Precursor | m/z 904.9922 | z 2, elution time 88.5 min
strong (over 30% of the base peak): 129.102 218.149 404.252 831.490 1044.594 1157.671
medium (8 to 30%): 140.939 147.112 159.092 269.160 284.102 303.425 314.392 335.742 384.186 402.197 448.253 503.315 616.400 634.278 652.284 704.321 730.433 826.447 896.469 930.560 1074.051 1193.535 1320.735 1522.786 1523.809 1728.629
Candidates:
- ASKDSYLNVTNIVSVAK: 0.99
Chemical formula: C79H133N21O27
Calculated monoisotopic mass: 1807.9680 Da
Mass error: +1.0 ppm
Matched intensity: 72%
Bonds covered: 13 of 16
From protein: Biotin carboxylase (BATR1942_10485, A0ABN3ZAQ7)
Location: 55-71
Taxon: Bacillus atrophaeus
Precursor neutral mass: 1807.970 Da
What each peak is:
  129.102 y1-H2O
  1044.594 y10
  1157.671 y11
  831.490 y8
  404.252 y4
  218.149 y2
  402.197 b4
  1320.735 y12
  384.186 b4-H2O
  1522.786 y14
  147.112 y1
  930.560 y9
  503.315 y5
  730.433 y7
  269.160 b3-H2O
  634.278 b6-H2O
  652.284 b6
  896.469 p-NH3²⁺
  616.400 y6

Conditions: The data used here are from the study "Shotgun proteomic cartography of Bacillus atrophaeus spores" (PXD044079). Taxonomy: Bacillus atrophaeus ATCC 9372. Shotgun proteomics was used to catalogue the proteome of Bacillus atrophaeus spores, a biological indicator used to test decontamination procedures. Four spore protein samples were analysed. Sample details: strain: ATCC 9372; material: spores; extract: SDS-PAGE single band, trypsin digest. Proteolysis: trypsin. Instrument used: Q Exactive HF.